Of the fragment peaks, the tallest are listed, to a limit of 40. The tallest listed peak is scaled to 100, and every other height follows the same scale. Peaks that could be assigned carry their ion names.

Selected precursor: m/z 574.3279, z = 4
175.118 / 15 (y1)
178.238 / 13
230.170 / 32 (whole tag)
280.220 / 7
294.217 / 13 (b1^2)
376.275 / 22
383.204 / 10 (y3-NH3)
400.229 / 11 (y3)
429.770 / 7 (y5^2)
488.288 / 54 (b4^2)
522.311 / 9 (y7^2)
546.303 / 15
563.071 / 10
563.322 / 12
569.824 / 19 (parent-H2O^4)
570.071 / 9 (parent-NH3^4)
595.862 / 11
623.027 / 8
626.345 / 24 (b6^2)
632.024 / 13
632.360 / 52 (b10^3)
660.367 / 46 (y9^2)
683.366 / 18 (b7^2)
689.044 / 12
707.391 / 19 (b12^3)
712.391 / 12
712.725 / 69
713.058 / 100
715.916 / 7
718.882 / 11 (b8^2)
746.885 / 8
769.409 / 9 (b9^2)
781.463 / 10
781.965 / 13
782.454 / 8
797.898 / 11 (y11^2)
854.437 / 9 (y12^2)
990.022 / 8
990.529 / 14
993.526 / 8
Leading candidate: [TMT6plex]-K[TMT6plex]IC[Carbamidomethyl]DFENATK[TMT6plex]PQR (confidence 99%)
Mods: a TMT 6/10/11-plex tag on the N-terminus, a TMT 6/10/11-plex tag on K1, carbamidomethylation on C3 and a TMT 6/10/11-plex tag on K10
Explained intensity: 50%
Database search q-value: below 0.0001
Observed mass: 2293.282 Da
Residues the ladder does not order: C3-D4, F5-E6, P11-Q12

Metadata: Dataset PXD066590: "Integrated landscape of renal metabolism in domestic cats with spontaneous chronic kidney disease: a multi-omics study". Source organism: Felis catus. Sample conditions: material: kidney medulla. Protease used: trypsin. Spectrometer: Orbitrap Fusion Lumos.